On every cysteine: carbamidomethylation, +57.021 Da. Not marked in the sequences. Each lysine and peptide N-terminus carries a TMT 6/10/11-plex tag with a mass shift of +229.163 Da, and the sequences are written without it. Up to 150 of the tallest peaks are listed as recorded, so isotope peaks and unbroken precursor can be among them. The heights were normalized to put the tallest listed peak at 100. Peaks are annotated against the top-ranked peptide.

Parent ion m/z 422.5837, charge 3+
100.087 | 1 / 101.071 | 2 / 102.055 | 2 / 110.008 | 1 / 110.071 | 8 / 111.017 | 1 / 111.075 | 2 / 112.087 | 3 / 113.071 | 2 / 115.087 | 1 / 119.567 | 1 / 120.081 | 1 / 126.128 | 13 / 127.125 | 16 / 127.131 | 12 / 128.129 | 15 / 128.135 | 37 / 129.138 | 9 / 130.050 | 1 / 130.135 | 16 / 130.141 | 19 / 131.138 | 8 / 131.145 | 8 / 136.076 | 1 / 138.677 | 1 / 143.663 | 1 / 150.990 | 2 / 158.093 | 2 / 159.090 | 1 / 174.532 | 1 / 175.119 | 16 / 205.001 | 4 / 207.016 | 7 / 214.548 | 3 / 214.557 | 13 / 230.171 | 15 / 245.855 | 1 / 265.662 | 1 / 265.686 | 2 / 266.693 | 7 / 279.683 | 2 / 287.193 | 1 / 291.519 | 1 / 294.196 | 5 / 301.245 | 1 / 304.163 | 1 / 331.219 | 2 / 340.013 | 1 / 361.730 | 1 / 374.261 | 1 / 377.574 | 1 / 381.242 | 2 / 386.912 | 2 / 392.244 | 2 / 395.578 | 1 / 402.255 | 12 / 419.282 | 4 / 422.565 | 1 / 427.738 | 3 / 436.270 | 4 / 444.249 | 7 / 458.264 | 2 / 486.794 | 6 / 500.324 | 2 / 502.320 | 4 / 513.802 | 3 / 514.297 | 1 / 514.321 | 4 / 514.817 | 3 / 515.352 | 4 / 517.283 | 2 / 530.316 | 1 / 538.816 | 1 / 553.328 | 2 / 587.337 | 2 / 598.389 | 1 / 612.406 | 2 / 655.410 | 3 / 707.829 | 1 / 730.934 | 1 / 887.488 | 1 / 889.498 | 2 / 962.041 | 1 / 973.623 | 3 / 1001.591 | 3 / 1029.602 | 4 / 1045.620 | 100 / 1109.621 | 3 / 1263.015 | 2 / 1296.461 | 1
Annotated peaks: 175.12 (y1), 266.69 (y2++), 331.22 (b1), 402.26 (b2), 530.32 (b3), 587.34 (b4), 158.09 (y1-NH3), 515.35 (y2-NH3), 374.26 (a2), 502.32 (a3), 101.07 (imm(Q)), 112.09 (imm(R-NH3)), 230.17 (cleaved tag), 126.13 (tag reporter), 127.13 (tag reporter), 127.13 (tag reporter), 128.13 (tag reporter), 128.14 (tag reporter), 129.14 (tag reporter), 130.14 (tag reporter), 130.14 (tag reporter), 131.14 (tag reporter), 131.15 (tag reporter)
Proposed sequence: TAQGM(ox)KR, probability 99%
Molecular formula: C47[13C]8H98N14[15N]2O15S | Theoretical neutral mass: 1264.7327 Da | Organism: Homo sapiens | Measured neutral mass: 1264.729 Da | Stretches of unproven order: none

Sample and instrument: Source species: Homo sapiens. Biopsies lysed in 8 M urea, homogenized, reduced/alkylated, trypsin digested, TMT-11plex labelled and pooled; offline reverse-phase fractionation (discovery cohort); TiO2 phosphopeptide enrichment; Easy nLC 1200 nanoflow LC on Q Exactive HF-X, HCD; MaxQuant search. Conditions of this sample: material: esophageal biopsy; multiplexed: Barrett's esophagus, paired adjacent normal and non-Barrett's control biopsies. Proteolytic enzyme: trypsin. The data come from Q Exactive HF-X. Processing: isotope clusters collapsed and converted to charge 1; other peaks left as measured.